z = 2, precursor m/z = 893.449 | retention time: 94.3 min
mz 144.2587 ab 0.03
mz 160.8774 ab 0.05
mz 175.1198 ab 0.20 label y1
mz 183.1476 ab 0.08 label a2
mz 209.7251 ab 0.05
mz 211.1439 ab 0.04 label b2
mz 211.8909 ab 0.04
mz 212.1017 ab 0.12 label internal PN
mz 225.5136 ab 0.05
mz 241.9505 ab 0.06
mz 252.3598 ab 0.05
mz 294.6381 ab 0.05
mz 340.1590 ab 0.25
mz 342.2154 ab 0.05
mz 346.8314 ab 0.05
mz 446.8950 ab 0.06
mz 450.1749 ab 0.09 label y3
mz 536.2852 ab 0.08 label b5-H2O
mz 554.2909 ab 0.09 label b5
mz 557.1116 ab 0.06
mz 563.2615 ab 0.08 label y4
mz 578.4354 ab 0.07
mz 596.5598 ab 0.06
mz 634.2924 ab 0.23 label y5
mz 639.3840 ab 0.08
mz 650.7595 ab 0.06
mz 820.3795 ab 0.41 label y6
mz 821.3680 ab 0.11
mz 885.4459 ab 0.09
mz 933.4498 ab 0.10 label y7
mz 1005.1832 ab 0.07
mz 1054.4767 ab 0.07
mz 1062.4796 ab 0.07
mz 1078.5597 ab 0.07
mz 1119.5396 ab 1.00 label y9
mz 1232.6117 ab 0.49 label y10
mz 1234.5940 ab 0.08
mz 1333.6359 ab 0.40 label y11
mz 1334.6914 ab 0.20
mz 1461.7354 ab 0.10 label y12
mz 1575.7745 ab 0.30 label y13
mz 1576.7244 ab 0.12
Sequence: LPNQTLGEIWALC[+57.0215]DR
Estimated probability: 99%
Modifications: carbamidomethylation on C13 | Bond coverage: 11 of 14 | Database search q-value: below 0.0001 | Taxon: Saccharomyces cerevisiae | Order taken from the database: L1-P2, G7-E8, C13-D14

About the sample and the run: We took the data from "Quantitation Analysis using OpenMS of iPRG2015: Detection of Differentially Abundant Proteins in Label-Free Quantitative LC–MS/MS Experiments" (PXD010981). Organism(s): Saccharomyces cerevisiae. Experimental condition: strain: S288c (ATCC 204508); material: tryptic digest of whole cells with spiked-in protein digests; spike-in mixture: sample 1. Digestion protease: trypsin. The instrument in this experiment was Q Exactive; ions were fragmented by HCD.